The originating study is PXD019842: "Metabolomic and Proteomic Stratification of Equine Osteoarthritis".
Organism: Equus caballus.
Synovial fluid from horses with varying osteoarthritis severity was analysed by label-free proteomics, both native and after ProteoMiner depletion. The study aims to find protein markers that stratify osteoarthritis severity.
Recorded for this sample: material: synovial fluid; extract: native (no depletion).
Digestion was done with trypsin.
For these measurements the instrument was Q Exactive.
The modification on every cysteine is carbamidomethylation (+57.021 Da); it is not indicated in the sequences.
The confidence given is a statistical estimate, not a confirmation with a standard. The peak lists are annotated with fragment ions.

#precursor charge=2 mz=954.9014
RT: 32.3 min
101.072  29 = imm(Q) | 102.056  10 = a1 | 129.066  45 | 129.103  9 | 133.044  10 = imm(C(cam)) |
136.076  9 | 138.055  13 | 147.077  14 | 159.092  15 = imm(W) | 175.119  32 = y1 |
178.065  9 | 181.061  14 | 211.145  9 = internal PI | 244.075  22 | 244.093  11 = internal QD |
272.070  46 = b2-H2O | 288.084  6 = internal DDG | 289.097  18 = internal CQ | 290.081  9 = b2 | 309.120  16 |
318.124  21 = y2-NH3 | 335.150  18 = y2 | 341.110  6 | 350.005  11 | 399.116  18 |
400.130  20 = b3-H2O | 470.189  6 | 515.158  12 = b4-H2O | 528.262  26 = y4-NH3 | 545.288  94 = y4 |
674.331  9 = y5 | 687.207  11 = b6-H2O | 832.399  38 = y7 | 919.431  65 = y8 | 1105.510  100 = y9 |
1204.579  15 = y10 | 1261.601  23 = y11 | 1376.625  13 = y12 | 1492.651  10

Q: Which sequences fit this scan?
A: {"ECQDDGVWSGTEPICR": "confident"}

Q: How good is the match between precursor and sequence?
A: +5.5 ppm, based on a calculated m/z of 954.8962.

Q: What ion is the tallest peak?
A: m/z 1105.510 corresponds to y9, i.e. the last 9 residues (WSGTEPICR), charge 1+.

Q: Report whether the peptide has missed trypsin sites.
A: None.

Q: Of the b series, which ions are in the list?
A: b2.